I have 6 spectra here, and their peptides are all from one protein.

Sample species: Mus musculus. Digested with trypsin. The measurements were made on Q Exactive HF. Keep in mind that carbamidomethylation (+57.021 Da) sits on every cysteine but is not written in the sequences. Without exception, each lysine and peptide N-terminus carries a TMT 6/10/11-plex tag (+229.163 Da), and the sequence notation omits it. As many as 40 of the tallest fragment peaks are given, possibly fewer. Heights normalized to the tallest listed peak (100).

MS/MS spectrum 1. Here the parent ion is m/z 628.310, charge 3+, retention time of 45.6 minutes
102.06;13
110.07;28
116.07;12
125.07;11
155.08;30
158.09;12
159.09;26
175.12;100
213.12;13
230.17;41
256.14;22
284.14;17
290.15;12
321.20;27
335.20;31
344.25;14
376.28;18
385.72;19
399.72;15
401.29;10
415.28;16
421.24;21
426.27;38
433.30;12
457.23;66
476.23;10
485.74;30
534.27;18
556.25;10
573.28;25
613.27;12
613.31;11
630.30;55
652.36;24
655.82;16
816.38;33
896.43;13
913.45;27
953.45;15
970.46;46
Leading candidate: RGPEEDGPWGPWDR, probability 99%
Matched peaks:
102.06	immonium E
155.08	int(GP)
158.09	y1-NH3
159.09	immonium W
175.12	y1
230.17	intact tag
256.14	int(PW-CO)
284.14	int(PW)
290.15	y2
335.20	b4++
399.72	b5++
426.27	b2-NH3
457.23	b6++
476.23	y3
485.74	b7++
534.27	b8++
556.25	y4-NH3
573.28	y4
613.27	y5-NH3
630.30	y5
652.36	b4-NH3
655.82	b10++
816.38	y6
896.43	b6-NH3
913.45	b6
953.45	b7-NH3
970.46	y8

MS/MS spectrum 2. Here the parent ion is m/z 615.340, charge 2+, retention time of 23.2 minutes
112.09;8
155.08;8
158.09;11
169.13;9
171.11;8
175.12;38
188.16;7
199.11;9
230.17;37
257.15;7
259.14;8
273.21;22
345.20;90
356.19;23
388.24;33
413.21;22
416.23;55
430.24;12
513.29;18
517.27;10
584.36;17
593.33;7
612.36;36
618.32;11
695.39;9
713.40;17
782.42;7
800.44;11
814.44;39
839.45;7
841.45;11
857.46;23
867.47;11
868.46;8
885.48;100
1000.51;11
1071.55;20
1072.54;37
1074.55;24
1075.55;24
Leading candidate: DAPVTSGPTR, probability 99%
Matched peaks:
112.09	immonium R-NH3
155.08	int(GP)
158.09	y1-NH3
171.11	int(PT-CO)
175.12	y1
199.11	int(PT)
230.17	intact tag
259.14	y5++
345.20	b1
356.19	y3-NH3
388.24	a2
413.21	y4-NH3
416.23	b2
430.24	y4
513.29	b3
517.27	y5
584.36	a4
612.36	b4
618.32	y6
695.39	b5-H2O
713.40	b5
782.42	b6-H2O
800.44	b6
814.44	y8
839.45	b7-H2O
857.46	b7
867.47	y9-H2O
868.46	y9-NH3
885.48	y9

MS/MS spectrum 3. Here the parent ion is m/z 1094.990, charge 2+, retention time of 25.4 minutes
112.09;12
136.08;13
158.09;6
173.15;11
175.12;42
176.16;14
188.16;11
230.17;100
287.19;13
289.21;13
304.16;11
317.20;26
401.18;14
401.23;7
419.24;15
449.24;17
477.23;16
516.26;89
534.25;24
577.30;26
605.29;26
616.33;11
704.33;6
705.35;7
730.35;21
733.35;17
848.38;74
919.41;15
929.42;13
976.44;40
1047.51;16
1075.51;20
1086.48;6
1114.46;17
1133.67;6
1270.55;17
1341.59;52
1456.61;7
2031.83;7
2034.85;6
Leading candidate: SCGAQDAGVYSCSAQNER, probability 99%
Matched peaks:
112.09	immonium R-NH3
136.08	immonium Y
158.09	y1-NH3
175.12	y1
230.17	intact tag
289.21	a1
304.16	y2
317.20	b1
401.18	y3-NH3
449.24	a2
477.23	b2
534.25	b3
577.30	a4
605.29	b4
704.33	y6
705.35	a5
733.35	b5
848.38	b6
919.41	b7
976.44	b8
1047.51	a9
1075.51	b9
1086.48	p-NH3++
1114.46	y9
1270.55	y11
1341.59	y12
1456.61	y13

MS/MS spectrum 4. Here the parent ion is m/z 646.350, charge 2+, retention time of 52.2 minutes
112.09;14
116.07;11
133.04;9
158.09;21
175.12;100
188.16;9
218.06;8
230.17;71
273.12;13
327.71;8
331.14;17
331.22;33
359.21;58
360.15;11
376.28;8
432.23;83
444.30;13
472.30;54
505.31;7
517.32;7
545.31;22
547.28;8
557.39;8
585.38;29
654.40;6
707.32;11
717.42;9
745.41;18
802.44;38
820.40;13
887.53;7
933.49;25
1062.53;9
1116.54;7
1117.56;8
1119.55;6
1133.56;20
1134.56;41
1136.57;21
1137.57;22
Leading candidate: ELLCGLSDR, probability 99%
Matched peaks:
112.09	immonium R-NH3
133.04	immonium C(cam)
158.09	y1-NH3
175.12	y1
218.06	int(CG)
230.17	intact tag
273.12	y2-NH3
331.14	int(LCG)
331.22	a1
359.21	b1
360.15	y3-NH3
444.30	a2
472.30	b2
547.28	y5
557.39	a3
585.38	b3
707.32	y6
717.42	a4
745.41	b4
802.44	b5
820.40	y7
933.49	y8

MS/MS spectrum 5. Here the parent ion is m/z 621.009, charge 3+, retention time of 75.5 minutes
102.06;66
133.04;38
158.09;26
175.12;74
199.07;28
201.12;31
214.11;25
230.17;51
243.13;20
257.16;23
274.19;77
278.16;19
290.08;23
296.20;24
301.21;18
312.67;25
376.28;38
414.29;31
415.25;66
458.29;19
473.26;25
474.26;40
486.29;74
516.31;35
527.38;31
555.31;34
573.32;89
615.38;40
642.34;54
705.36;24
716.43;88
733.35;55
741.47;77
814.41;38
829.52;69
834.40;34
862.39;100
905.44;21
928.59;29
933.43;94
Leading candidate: GQASCEAVLTVLEVR, probability 99%
Matched peaks:
102.06	immonium E
133.04	immonium C(cam)
158.09	y1-NH3
175.12	y1
201.12	int(TV)
230.17	intact tag
243.13	int(LE)
257.16	y2-NH3
274.19	y2
290.08	int(CE)
415.25	b2
458.29	a3
486.29	b3
516.31	y4
555.31	b4-H2O
573.32	b4
615.38	y5
705.36	a5
716.43	y6
733.35	b5
829.52	y7
834.40	a6
862.39	b6
905.44	a7
928.59	y8
933.43	b7

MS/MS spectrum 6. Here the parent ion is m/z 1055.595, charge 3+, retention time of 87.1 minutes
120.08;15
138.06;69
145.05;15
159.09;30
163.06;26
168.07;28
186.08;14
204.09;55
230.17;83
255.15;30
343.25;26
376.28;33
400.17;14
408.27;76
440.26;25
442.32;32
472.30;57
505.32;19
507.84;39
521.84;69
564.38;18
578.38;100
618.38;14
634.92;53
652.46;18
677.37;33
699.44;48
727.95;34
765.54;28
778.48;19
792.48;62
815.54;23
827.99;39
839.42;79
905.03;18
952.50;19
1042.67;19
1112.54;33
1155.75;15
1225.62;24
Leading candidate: LKDQVLLEGEAATLLCLPAACPAPR, probability 99%
Matched peaks:
230.17	intact tag
255.15	y2-NH3
343.25	b1
400.17	int(PAAC)
408.27	b3++
440.26	y4
472.30	b4++
521.84	b5++
578.38	b6++
634.92	b7++
699.44	b8++
727.95	b9++
792.48	b10++
815.54	b3
827.99	b11++
839.42	y8
905.03	b13-H2O++
952.50	y9
1042.67	b5
1112.54	y10
1155.75	b6
1225.62	y11

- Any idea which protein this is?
  Striated muscle-specific serine/threonine-protein kinase (Speg, Q62407).